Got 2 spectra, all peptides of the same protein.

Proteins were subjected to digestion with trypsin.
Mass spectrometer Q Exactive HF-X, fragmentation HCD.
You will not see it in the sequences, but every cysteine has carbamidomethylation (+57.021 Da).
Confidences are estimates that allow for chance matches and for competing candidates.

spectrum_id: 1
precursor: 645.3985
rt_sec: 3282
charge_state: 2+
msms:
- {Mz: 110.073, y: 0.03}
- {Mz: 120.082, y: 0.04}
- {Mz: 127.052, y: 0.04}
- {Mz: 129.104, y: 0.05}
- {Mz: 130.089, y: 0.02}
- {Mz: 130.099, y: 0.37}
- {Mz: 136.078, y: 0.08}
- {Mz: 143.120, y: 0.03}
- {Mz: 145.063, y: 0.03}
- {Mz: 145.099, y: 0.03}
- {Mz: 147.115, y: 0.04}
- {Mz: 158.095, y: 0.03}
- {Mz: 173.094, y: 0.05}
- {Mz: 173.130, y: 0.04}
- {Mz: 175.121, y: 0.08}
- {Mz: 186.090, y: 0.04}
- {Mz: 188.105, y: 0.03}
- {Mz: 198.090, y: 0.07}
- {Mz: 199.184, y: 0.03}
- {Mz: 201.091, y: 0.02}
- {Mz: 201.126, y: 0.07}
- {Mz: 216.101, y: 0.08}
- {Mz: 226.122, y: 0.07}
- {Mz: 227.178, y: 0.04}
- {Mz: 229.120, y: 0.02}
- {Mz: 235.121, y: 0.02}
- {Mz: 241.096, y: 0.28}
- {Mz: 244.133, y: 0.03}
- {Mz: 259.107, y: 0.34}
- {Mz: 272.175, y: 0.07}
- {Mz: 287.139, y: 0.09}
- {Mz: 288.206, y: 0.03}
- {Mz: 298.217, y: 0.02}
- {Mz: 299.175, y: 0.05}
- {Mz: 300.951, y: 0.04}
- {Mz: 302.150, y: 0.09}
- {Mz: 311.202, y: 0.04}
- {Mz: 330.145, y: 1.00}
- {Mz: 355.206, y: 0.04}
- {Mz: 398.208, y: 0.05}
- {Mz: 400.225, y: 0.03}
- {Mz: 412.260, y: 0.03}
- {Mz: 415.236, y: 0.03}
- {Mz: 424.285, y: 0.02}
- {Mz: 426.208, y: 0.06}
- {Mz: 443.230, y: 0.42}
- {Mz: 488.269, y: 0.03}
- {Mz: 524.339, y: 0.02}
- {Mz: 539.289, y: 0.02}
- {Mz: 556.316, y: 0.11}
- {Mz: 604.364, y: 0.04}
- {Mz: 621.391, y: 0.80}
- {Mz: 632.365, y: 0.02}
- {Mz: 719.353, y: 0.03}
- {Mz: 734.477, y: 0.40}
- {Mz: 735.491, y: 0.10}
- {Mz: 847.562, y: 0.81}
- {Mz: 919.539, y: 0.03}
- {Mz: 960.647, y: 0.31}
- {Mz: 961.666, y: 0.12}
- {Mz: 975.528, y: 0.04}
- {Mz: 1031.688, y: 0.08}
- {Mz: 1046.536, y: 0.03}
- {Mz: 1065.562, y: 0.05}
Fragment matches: imm(H) 110.073, b1 145.063, y1-NH3 158.095, y1 175.121, internal NA 186.090, internal IL-CO 199.184, internal IL 227.178, internal PH 235.121, b2-H2O 241.096, b2 259.107, y2 288.206, internal AIL 298.217, internal NAI 299.175, a3 302.150, y5(2+) 311.202, b3 330.145, internal NAIL 412.260, a4 415.236, y7(2+) 424.285, b4-NH3 426.208, b4 443.230, y4 524.339, b5-NH3 539.289, b5 556.316, y5-NH3 604.364, y5 621.391, y6 734.477, y7 847.562, y8 960.647, y9 1031.688
Top candidate: [Carbamyl]-TNAILLPHVIR - highly likely

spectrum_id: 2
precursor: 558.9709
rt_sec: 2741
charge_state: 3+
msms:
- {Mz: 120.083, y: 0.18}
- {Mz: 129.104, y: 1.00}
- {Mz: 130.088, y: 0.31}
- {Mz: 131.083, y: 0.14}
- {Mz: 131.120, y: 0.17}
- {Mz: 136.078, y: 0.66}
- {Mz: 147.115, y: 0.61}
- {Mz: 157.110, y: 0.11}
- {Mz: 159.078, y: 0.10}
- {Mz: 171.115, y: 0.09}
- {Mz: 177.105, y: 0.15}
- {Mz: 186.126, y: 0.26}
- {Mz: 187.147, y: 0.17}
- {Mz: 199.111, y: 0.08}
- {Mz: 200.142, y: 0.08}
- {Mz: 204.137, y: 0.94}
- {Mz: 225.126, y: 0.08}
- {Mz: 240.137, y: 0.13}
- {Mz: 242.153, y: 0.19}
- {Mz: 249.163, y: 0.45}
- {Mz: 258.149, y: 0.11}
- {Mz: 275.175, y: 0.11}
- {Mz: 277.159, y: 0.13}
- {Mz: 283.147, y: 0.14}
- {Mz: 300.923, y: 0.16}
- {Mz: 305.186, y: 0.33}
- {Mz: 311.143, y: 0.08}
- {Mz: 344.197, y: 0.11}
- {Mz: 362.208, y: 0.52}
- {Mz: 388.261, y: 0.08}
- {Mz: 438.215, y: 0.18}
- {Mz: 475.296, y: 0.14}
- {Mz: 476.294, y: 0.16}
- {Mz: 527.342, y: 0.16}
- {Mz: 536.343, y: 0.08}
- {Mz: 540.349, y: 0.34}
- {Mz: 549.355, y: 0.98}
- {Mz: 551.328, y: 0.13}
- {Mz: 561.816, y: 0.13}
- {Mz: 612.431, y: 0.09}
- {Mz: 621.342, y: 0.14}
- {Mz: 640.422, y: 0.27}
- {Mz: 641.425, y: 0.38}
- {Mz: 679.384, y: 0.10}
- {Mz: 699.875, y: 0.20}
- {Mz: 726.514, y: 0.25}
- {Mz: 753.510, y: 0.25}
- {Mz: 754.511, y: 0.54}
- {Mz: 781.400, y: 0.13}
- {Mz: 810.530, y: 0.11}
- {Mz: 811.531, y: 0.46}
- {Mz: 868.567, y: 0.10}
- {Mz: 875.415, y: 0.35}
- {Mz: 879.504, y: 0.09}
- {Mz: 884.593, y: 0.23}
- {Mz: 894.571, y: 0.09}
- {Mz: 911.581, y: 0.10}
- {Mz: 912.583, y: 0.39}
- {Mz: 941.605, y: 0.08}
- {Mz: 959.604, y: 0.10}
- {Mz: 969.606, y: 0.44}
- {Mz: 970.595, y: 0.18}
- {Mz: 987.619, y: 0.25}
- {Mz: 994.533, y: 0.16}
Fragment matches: imm(F) 120.083, y1-H2O 129.104, y1-NH3 130.088, imm(Y) 136.078, y1 147.115, a2 249.163, y2-NH3 258.149, y2 275.175, b2 277.159, y3 388.261, y4 551.328, y9(2+) 561.816, y5 679.384, y11(2+) 699.875, y12(2+) 781.400, y7 879.504, y8 994.533
Top candidate: IYFEKN[Deamidated]SLQYLQK - almost certain

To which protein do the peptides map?
Aldehyde-alcohol dehydrogenase (adhE, A0AAW9JXB7, Carnobacterium maltaromaticum).

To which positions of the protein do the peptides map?
IYFEKNSLQYLQK (471-483), TNAILLPHVIR (747-757).

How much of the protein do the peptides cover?
That is 24 of 869 residues, so 3%.